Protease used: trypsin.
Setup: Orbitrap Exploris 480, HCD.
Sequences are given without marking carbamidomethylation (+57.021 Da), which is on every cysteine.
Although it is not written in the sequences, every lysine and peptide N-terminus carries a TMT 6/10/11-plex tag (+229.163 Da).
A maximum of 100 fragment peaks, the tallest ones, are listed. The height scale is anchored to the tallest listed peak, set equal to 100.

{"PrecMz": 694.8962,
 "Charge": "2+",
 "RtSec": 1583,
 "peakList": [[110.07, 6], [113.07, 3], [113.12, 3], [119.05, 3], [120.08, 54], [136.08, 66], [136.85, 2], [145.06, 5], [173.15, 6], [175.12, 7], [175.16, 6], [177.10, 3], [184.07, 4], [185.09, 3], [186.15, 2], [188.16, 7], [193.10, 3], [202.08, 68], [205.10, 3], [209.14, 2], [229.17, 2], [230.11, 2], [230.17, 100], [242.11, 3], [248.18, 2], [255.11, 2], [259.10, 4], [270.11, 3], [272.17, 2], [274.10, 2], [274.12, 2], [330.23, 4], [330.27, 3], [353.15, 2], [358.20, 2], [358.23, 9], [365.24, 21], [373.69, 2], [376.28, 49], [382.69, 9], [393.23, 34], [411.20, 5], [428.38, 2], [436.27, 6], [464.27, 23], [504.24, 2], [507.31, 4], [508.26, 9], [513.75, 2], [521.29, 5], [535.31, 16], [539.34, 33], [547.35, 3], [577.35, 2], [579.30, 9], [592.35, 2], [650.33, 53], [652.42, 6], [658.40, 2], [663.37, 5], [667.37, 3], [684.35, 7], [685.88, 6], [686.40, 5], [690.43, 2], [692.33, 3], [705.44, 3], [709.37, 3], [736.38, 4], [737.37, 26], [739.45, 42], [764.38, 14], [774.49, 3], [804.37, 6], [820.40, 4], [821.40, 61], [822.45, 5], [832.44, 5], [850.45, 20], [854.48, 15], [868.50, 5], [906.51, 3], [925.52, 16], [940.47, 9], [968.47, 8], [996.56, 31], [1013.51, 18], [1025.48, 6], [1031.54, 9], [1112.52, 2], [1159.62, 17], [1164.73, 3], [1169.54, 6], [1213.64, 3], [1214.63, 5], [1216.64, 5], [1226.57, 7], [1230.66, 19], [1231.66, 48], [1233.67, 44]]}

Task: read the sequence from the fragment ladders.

Precursor record: m/z 694.8962 | charge 2+ | neutral mass 1387.778 Da.

y ladder as read from the C-terminus, with water plus a proton (19.018) as the base:
y1 376.28: +357.26 = K(+229.16)
y2 539.34: +163.06 = Y
y3 652.42: +113.08 = L/I
y4 739.45: +87.03 = S
y5 854.48: +115.03 = D
y6 925.52: +71.04 = A
y7 996.56: +71.04 = A
From the last y ion to the intact peptide (MH+): 392.23 = Y with the terminal +229.16

b series, reading in from the N-terminus, initial value a proton (1.007):
b1 393.23: +392.22 = Y with the terminal +229.16
b2 464.27: +71.04 = A
b3 535.31: +71.04 = A
b4 650.33: +115.02 = D
b5 737.37: +87.04 = S
b6 850.45: +113.08 = L/I
b7 1013.51: +163.06 = Y
Gap between the last b ion and the whole peptide (MH+, less water): 357.26 = K(+229.16)

The spectrum matches YAADSIYK, whose calculated mass is 1387.775 Da. The masses do not tell L from I, so that choice is not read from the ladders.

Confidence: 99%
Fragment matches: {"y1": 376.28, "y2": 539.34, "y3": 652.42, "y4": 739.45, "y5": 854.48, "y6": 925.52, "y7": 996.56, "b1": 393.23, "b2": 464.27, "b3": 535.31, "b4": 650.33, "b5": 737.37, "b6": 850.45, "b7": 1013.51, "b6-H2O": 832.44, "a1": 365.24, "a2": 436.27, "a3": 507.31, "a5": 709.37, "a6": 822.45, "precursor-H2O²⁺": 685.88, "int. ADS": 274.10, "Y immonium": 136.08, "whole tag": 230.17}